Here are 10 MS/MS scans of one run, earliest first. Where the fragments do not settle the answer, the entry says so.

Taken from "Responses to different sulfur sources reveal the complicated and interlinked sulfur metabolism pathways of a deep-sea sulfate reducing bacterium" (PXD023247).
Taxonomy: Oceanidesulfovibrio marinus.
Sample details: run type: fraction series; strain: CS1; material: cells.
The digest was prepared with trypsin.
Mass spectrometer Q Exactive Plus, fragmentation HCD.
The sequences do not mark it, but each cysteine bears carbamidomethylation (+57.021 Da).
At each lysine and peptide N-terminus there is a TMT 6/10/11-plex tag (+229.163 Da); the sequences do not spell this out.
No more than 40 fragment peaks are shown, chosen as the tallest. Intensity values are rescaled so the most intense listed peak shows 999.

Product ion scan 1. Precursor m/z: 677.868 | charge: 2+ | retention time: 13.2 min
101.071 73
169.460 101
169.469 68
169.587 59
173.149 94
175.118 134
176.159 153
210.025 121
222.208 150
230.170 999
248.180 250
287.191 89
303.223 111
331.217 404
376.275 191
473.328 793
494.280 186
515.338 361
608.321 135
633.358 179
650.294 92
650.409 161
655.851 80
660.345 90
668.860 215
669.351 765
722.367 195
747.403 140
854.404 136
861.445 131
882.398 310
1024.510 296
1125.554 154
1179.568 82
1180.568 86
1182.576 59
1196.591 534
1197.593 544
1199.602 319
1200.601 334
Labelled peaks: cleaved tag (230.17), y2 (473.33), parent-NH3 2+ (669.35), b1 (331.22), b5 (882.40), y6 (1024.51), parent-H2O 2+ (668.86), b4 (722.37), y1 (376.28), b2 (494.28), y3 (633.36), y4 (747.40), a5 (854.40), b3 (608.32), y5 (861.45), a1 (303.22)
Possible identities:
1. TYNNCPK: 0.90
Matched intensity: 55%; Source protein: cytochrome-c3 hydrogenase (DQK91_07030, A0A6P1ZIM3); Residues: 274-280; Organism: Oceanidesulfovibrio marinus

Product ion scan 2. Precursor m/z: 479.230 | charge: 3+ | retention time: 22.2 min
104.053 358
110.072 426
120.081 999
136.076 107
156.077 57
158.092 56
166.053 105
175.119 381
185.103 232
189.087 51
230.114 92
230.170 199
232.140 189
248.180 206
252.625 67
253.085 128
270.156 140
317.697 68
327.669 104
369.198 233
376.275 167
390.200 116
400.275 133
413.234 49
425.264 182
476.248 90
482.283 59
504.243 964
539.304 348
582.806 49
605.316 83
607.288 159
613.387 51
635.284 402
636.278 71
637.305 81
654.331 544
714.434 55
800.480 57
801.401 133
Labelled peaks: immonium F (120.08), b2 (504.24), y6 (654.33), immonium H (110.07), b3 (635.28), y1 (175.12), immonium M (104.05), y5 (539.30), y3 (369.20), y3 2+ (185.10), cleaved tag (230.17), y2 (232.14), a3 (607.29), y5 2+ (270.16), y7 (801.40), b1 (390.20), y6 2+ (327.67), a2 (476.25), y6-NH3 (637.31), y4 (482.28), y1-NH3 (158.09)
Possible identities:
1. CNMFN[+0.9840]GLHGR: 0.99
Matched intensity: 78%

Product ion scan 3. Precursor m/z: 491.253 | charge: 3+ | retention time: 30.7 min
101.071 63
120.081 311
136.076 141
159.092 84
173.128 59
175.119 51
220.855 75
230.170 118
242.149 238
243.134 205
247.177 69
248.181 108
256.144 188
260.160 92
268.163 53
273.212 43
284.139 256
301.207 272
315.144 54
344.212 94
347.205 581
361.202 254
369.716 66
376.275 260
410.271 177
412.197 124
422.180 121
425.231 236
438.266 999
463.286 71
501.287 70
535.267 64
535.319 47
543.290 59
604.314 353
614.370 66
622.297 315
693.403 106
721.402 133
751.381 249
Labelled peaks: b4 (604.31), y5 (622.30), immonium F (120.08), b5 (751.38), y3 (422.18), cleaved tag (230.17), y4 (535.27), y1 (175.12)
Possible identities:
1. TSADFVSLCSR: 0.99
Matched intensity: 23%; Source protein: Tyrosine--tRNA ligase (tyrS, A0A6P1ZFN9); Residues: 123-133; Organism: Oceanidesulfovibrio marinus

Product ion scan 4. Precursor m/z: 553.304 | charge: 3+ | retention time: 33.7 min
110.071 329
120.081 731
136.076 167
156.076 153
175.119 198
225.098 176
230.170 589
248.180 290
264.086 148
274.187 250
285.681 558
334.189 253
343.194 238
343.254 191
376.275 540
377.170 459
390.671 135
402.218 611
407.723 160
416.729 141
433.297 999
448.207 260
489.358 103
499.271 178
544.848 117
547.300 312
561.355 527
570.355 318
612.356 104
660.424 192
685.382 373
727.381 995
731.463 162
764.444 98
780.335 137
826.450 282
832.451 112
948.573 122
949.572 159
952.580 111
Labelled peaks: y2 (433.30), b5 (727.38), immonium F (120.08), b2 (402.22), cleaved tag (230.17), y3 2+ (285.68), y1 (376.28), y4 (685.38), immonium H (110.07), y3 (570.36), parent-H2O 3+ (547.30), b6 (826.45), y4 2+ (343.19), b3 (499.27), y5 2+ (416.73), y5 (832.45), b4 (612.36)
Possible identities:
1. GDPIDVFN[+0.9840]HGK: 0.99
Matched intensity: 62%

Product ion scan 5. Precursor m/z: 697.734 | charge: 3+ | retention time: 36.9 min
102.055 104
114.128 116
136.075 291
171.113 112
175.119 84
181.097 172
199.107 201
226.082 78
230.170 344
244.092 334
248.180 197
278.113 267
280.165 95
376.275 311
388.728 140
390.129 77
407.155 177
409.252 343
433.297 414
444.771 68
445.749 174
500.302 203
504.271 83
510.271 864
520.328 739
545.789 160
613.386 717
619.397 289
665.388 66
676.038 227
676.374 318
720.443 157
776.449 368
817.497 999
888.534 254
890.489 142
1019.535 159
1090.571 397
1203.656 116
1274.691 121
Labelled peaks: y6 (817.50), y3 (520.33), b4 (613.39), y2 (433.30), b8 (1090.57), b5 (776.45), cleaved tag (230.17), y6 2+ (409.25), internal NE (244.09), y1 (376.28), immonium Y (136.08), y4 (619.40), internal YN (278.11), y7 (888.53), b3 (500.30), internal PT (199.11), internal YNE (407.16), internal PT-H2O (181.10), b7 (1019.54), y5 (720.44), b6 (890.49), b10 (1274.69), b9 (1203.66), internal PT-CO (171.11), immonium E (102.06), internal NE-H2O (226.08), y7 2+ (444.77)
Possible identities:
1. QAAIYNEAIAPTVSGK: 0.99
Matched intensity: 75%; Source protein: Ketol-acid reductoisomerase (NADP(+)) (ilvC, A0A6P1ZGI2); Residues: 85-100; Organism: Oceanidesulfovibrio marinus

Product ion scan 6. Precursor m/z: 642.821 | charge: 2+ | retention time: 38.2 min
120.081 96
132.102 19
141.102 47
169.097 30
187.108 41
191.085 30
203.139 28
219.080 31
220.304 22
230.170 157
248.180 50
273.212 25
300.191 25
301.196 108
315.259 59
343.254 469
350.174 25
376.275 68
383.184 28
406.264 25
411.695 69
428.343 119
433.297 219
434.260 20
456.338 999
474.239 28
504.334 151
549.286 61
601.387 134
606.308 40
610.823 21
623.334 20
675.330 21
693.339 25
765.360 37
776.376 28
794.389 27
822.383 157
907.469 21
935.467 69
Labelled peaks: b5 (822.38), cleaved tag (230.17), b6 (935.47), b4 (765.36), y2 (203.14), b2 (474.24), a5 (794.39), y3 (350.17), parent-CH4SO 2+ (610.82), a6 (907.47), y1 (132.10)
Possible identities:
1. EDYQGLM[+15.9949]AL: 0.90
Matched intensity: 16%; Source protein: Glycine--tRNA ligase beta subunit (glyS, A0A6M4X901); Residues: 635-643; Organism: Oceanidesulfovibrio marinus

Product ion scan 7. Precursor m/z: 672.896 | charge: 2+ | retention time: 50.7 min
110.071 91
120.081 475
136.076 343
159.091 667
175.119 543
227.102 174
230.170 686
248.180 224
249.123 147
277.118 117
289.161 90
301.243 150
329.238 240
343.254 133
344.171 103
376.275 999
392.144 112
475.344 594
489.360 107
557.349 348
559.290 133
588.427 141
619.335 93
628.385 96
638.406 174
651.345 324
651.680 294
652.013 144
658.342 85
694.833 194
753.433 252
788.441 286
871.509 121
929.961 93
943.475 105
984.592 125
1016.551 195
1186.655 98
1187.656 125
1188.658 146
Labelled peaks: cleaved tag (230.17), immonium W (159.09), y1 (175.12), b3 (557.35), y6 (788.44), b1 (329.24), y8 (1016.55), b4-H2O (638.41), a1 (301.24), b7 (984.59), b6 (871.51), y2-NH3 (344.17)
Possible identities:
1. VLDVSQLWR: 0.98
Matched intensity: 38%; Source protein: 3-isopropylmalate dehydrogenase (leuB, A0A6P1ZGP7); Residues: 195-203; Organism: Oceanidesulfovibrio marinus

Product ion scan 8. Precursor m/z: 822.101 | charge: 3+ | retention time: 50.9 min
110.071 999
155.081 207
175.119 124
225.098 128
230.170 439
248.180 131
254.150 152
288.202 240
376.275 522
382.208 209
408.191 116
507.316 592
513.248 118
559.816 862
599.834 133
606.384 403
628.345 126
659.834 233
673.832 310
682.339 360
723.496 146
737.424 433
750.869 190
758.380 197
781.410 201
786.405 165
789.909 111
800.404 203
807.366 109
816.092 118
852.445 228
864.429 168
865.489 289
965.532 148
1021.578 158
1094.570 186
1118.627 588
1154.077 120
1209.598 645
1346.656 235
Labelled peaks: immonium H (110.07), y8 2+ (559.82), b8 (1209.60), y2 (507.32), y8 (1118.63), y1 (376.28), cleaved tag (230.17), y4 (737.42), y3 (606.38), b3 (682.34), b9 2+ (673.83), y5 (865.49), b9 (1346.66), b5 (852.45), internal PGVQ (382.21), internal PG (155.08), b12 2+ (800.40), b4 (781.41), b11 2+ (750.87), b7 (1094.57), b13 2+ (864.43), y7 (1021.58), internal PGV (254.15), b6 (965.53), y9 2+ (628.35), parent-H2O 3+ (816.09), internal PGVQM (513.25)
Possible identities:
1. FW[+3.9949]DVALEDHPGVQMVMK: 0.85
Matched intensity: 82%; Source protein: sulfate adenylyltransferase (sat, A0A6P1ZKR7); Residues: 144-160; Organism: Oceanidesulfovibrio marinus

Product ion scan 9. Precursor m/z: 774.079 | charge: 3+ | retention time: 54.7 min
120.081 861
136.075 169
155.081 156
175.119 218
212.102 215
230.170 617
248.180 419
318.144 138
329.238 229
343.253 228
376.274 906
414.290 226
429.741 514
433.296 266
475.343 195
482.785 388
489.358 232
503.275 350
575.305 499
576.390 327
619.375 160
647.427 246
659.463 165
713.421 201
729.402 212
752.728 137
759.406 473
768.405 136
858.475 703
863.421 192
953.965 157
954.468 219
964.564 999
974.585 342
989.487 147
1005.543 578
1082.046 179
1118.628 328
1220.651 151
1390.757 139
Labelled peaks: cleaved tag (230.17), b1 (343.25), b2 (414.29), y18 2+ iso1 (954.47), y1 (175.12), b5 (713.42), y8 (863.42), y18 2+ (953.97), y19 2+ (989.49), parent-NH3 3+ (768.41)
Possible identities:
1. LAPAMPNLVALDAEVSNSTR, carrying a sodium ion in place of a proton (+21.982 Da) at an undetermined site: 0.40

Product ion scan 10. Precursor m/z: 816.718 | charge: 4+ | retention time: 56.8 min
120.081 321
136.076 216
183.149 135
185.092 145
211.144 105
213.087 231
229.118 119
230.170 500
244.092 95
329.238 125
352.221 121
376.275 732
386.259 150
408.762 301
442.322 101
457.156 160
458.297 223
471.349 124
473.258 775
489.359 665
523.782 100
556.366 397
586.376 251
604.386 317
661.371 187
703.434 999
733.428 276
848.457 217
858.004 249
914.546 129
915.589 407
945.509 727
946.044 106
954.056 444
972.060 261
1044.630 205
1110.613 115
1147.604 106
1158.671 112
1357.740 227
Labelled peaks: b4 (703.43), y6 2+ (473.26), y1 (376.28), y6 (945.51), y2 (489.36), cleaved tag (230.17), b12 2+ (954.06), b6 (915.59), b3 (556.37), immonium F (120.08), y3 (604.39), y4 (733.43), y13 2+ (972.06), y3-H2O (586.38), y11 2+ (858.00), internal PD (213.09), y10 (1357.74), y5 (848.46), immonium Y (136.08), b7 (1044.63), internal PDED (457.16), internal PD-CO (185.09), internal PI-CO (183.15), y12 2+ (914.55), b1 (329.24), y2-H2O (471.35), internal VE (229.12), y15 2+ (1110.61), b8 (1158.67), y8 (1147.60), internal PI (211.14), b2 (442.32), y7 2+ (523.78), internal EN (244.09)
Possible identities:
1. VLNFLVENYDIKPITTPDEDLK: 0.99
Matched intensity: 90%